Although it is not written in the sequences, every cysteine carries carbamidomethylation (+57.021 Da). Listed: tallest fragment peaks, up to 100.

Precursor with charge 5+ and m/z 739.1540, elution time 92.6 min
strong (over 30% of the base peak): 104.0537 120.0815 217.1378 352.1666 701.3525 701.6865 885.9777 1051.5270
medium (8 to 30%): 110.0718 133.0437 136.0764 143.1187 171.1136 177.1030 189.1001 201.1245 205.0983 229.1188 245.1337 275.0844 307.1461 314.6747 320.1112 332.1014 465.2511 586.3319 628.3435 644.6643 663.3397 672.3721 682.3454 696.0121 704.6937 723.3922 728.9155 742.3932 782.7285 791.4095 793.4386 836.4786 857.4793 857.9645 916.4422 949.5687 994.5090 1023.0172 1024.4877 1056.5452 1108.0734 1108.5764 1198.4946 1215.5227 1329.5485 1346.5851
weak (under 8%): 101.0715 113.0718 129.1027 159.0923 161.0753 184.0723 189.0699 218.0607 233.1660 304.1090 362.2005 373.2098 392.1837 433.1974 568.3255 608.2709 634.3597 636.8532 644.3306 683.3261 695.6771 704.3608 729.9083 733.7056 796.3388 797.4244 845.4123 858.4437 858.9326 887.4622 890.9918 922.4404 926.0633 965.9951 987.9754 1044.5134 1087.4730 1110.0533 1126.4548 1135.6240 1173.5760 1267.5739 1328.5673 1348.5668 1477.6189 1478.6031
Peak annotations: {"101.07": "immonium Q", "104.05": "immonium M", "110.07": "immonium H", "120.08": "immonium F", "129.10": "y1-18", "133.04": "immonium C(cam)", "143.12": "internal LG-28", "159.09": "immonium W", "161.08": "internal GM-28", "171.11": "internal LG", "177.10": "a2", "189.07": "internal GM", "205.10": "b2", "217.14": "internal ML-28", "218.06": "internal GC", "245.13": "internal ML", "275.08": "internal GCG", "320.11": "internal GMM", "332.10": "internal GGGC", "352.17": "b3", "362.20": "y6^2", "373.21": "y3", "433.20": "internal GMML", "465.25": "b4", "568.33": "y9^2", "586.33": "y5", "628.34": "y10-17^2", "636.85": "y10^2", "644.33": "y16^3", "644.66": "y16^3 13C", "663.34": "y17^3", "672.37": "y11^2", "682.35": "y18^3", "701.35": "y19^3", "701.69": "y19^3 13C", "723.39": "y6", "728.92": "y12^2", "782.73": "y21^3", "793.44": "y13^2", "836.48": "y7", "845.41": "y23^3", "885.98": "y15^2", "949.57": "y8", "966.00": "y16^2", "994.51": "y17^2", "1023.02": "y18^2", "1051.53": "y19^2", "1087.47": "b10", "1108.07": "y20^2", "1108.58": "y20^2 13C", "1198.49": "b12-17", "1215.52": "b12", "1328.57": "b13-18", "1329.55": "b13-17", "1346.59": "b13", "1477.62": "b14"}
Rank 1: GFFLGCGFNSAGMMLGGGCGQELAHWIIHGRPEK
Reliability: very strong, 99%
Mods: only the fixed ones
Calculated mass: 3690.7105 Da
Explained intensity: 76%

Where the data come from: The sample derives from Homo sapiens. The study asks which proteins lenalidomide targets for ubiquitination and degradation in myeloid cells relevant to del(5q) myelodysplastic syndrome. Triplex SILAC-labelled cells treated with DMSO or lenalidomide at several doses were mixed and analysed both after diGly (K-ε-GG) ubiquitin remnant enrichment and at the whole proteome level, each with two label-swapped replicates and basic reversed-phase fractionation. Experimental condition: extract: whole proteome; method: triplex SILAC (light/medium/heavy), basic reversed-phase fractionation, Q Exactive; silac mix: light DMSO, medium lenalidomide 1 uM, heavy lenalidomide 10 uM; fraction: 13. Digested with trypsin. The data were collected using HCD fragmentation.